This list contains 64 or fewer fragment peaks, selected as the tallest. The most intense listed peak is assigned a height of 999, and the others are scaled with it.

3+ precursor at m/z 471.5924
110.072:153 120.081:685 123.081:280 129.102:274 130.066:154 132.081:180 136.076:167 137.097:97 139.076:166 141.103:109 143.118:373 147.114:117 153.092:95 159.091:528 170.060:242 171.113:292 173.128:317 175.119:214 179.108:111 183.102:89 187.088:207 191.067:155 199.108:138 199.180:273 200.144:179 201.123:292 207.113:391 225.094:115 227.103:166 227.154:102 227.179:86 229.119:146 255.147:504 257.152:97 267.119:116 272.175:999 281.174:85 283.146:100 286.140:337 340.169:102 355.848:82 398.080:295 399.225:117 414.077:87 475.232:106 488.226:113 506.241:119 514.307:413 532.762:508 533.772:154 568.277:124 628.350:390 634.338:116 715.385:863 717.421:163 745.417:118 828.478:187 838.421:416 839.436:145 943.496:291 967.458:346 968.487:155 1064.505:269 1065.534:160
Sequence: WIGLDLSNGK[+57.0215]PR, probability 75% or something else, probability 25%
Precursor neutral mass: 1411.755 Da
What each peak is: 159.091 (immonium W) | 175.119 (y1) | 255.147 (y2-NH3) | 272.175 (y2) | 286.140 (internal GLD) | 399.225 (internal IGLD) | 514.307 (y4) | 628.350 (y5) | 715.385 (y6) | 828.478 (y7) | 943.496 (y8)

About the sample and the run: The digestion used trypsin. MS2 fragmentation method: HCD.